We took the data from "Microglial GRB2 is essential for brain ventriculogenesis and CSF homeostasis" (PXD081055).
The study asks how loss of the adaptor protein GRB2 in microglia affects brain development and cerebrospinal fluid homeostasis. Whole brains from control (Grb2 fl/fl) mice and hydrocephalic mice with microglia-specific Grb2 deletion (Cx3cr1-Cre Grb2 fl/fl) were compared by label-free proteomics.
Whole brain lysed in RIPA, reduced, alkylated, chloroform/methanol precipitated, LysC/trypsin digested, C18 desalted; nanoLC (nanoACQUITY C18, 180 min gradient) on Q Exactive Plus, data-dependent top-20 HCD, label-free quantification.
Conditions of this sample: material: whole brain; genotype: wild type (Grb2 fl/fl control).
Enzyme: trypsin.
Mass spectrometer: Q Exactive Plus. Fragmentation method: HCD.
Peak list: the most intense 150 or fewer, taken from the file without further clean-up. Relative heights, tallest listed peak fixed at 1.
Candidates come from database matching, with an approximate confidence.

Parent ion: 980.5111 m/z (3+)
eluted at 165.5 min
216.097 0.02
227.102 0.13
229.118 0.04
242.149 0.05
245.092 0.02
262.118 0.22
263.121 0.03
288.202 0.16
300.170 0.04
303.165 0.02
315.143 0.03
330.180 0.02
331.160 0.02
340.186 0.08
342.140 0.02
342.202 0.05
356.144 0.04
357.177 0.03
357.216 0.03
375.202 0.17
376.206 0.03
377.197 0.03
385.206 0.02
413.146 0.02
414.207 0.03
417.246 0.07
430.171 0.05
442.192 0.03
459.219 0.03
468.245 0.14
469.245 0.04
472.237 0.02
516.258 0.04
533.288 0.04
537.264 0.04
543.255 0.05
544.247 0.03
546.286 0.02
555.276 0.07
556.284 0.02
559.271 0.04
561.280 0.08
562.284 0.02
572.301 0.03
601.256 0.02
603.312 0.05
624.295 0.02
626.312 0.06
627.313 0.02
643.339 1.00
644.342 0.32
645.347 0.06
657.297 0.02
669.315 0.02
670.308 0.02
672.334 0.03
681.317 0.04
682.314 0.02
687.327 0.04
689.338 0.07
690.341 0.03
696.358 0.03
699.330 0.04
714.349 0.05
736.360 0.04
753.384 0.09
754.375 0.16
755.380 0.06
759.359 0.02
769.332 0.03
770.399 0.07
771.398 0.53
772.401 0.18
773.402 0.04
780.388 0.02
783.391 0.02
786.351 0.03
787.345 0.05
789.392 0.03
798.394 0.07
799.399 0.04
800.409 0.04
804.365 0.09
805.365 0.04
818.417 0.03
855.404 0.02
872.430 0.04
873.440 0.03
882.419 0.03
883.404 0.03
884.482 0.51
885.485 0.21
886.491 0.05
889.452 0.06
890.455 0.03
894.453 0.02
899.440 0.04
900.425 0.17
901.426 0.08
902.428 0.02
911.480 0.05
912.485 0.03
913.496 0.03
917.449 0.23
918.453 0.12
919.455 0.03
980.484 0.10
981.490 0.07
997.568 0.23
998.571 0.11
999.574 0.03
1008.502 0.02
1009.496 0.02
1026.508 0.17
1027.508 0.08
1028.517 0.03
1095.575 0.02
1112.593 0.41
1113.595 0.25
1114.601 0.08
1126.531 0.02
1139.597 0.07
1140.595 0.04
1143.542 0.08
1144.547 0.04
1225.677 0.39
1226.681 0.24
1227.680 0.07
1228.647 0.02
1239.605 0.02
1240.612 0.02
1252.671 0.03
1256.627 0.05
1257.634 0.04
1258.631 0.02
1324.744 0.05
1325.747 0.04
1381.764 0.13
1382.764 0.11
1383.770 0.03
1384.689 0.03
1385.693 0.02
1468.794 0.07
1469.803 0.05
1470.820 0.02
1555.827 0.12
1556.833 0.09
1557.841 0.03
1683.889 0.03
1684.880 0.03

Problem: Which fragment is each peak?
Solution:
| m/z | ion |
|---|---|
| 288.202 | y2 +IR |
| 417.246 | y3 +E |
| 546.286 | y4 +E |
| 643.339 | y5 +P |
| 771.398 | y6 +Q |
| 884.482 | y7 +L |
| 997.568 | y8 +I |
| 1112.593 | y9 +D |
| 1225.677 | y10 +L |
| 1324.744 | y11 +V |
| 1381.764 | y12 +G |
| 1468.794 | y13 +S |
| 1555.827 | y14 +S |
| 1683.889 | y15 +Q |
| 262.118 | b2 +FN |
| 375.202 | b3 +L |
| 561.280 | b4 +W |
| 689.338 | b5 +Q |
| 804.365 | b6 +D |
| 917.449 | b7 +L |
| 1143.542 | b9 +PE |
| 1256.627 | b10 +I |
| 1384.689 | b11 +Q |
| 626.312 | y5-NH3 |
| 753.384 | y6-H2O |
| 754.375 | y6-NH3 |
| 377.197 | y6-H2O++ |
| 1095.575 | y9-NH3 |
| 245.092 | b2-NH3 |
| 786.351 | b6-H2O |
| 787.345 | b6-NH3 |
| 899.440 | b7-H2O |
| 900.425 | b7-NH3 |
| 1239.605 | b10-NH3 |
| 533.288 | a4 |
| 889.452 | a7 |
| 216.097 | int QS |
| 227.102 | int PE |
| 229.118 | int DL |
| 242.149 | int IQ |
| 300.170 | int LW |
| 315.143 | int WQ |
| 331.160 | int SSGV |
| 340.186 | int LPE |
| 342.202 | int LDI |
| 356.144 | int PEE |
| 357.177 | int QDL |
| 385.206 | int GVLD |
| 430.171 | int WQD |
| 468.245 | int PEIQ |
| 543.255 | int LWQD |
| 555.276 | int PEIQS |
| 263.121 | b2 13C |
| 376.206 | b3 13C |
| 469.245 | int PEIQ 13C |
| 556.284 | int PEIQS 13C |
| 562.284 | b4 13C |
| 627.313 | y5-NH3 13C |
| 644.342 | y5 13C |
| 645.347 | y5 13C2 |
| 690.341 | b5 13C |
| 755.380 | y6-NH3 13C |
| 772.401 | y6 13C |
| 773.402 | y6 13C2 |
| 805.365 | b6 13C |
| 885.485 | y7 13C |
| 886.491 | y7 13C2 |
| 890.455 | a7 13C |
| 901.426 | b7-NH3 13C |
| 902.428 | b7-NH3 13C2 |
| 918.453 | b7 13C |
| 919.455 | b7 13C2 |
| 998.571 | y8 13C |
| 999.574 | y8 13C2 |
| 1113.595 | y9 13C |
| 1114.601 | y9 13C2 |
| 1144.547 | b9 13C |
| 1226.681 | y10 13C |
| 1227.680 | y10 13C2 |
| 1240.612 | b10-NH3 13C |
| 1257.634 | b10 13C |
| 1258.631 | b10 13C2 |
| 1325.747 | y11 13C |
| 1382.764 | y12 13C |
| 1383.770 | y12 13C2 |
| 1385.693 | b11 13C |
| 1469.803 | y13 13C |
| 1556.833 | y14 13C |
| 1557.841 | y14 13C2 |
| 1684.880 | y15 13C |

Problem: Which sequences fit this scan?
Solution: FNLWQDLPEIQSSGVLDILQPEEIR (prob. 0.99)

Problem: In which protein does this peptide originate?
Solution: Ephexin-1 (Ngef, Q8CHT1), residues 249 to 273.

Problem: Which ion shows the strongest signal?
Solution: m/z 643.339 represents y5, namely the last 5 residues (PEEIR), charge 1+.

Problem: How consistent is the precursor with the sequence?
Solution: Calculation gives m/z 980.5098, hence an error of +1.3 ppm.

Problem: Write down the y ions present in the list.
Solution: y2, y3, y4, y5, y6, y7, y8, y9, y10, y11, y12, y13, y14 and y15.